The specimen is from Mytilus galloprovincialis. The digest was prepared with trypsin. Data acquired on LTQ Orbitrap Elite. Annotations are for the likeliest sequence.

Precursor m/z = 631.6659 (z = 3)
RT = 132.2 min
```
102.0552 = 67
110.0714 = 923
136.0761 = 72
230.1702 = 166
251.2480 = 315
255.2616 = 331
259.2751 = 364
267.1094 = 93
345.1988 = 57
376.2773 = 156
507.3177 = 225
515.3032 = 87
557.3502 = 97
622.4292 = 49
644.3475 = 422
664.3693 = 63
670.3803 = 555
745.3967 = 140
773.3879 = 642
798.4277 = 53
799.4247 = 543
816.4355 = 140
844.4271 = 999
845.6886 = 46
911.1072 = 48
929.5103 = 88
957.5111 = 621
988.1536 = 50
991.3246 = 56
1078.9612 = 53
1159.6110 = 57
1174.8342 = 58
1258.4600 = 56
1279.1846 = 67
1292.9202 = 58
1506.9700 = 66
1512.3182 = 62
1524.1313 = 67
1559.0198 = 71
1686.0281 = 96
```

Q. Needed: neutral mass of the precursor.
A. 1891.976 Da, found by subtracting 1.00728 from the m/z and multiplying the difference by 3.

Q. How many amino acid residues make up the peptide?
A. 12 amino acid residues.

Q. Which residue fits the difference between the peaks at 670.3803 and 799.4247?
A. Gap: 129.0444 | Match: glutamate (E) | Residue mass: 129.0426

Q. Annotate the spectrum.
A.
- 376.2773: y1 +K(+229.16)
- 507.3177: y2 +M
- 670.3803: y3 +Y
- 799.4247: y4 +E
- 345.1988: b1 +(+229.16)-D
- 515.3032: b3 +LG
- 644.3475: b4 +E
- 773.3879: b5 +E
- 844.4271: b6 +A
- 957.5111: b7 +L
- 745.3967: a5
- 816.4355: a6
- 929.5103: a7
- 267.1094: int HE
- 102.0552: imm. E
- 110.0714: imm. H
- 136.0761: imm. Y
- 230.1702: intact tag

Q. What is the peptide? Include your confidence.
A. (+229.16)-DLGEEALHEYMK(+229.16)
Posterior probability: 0.99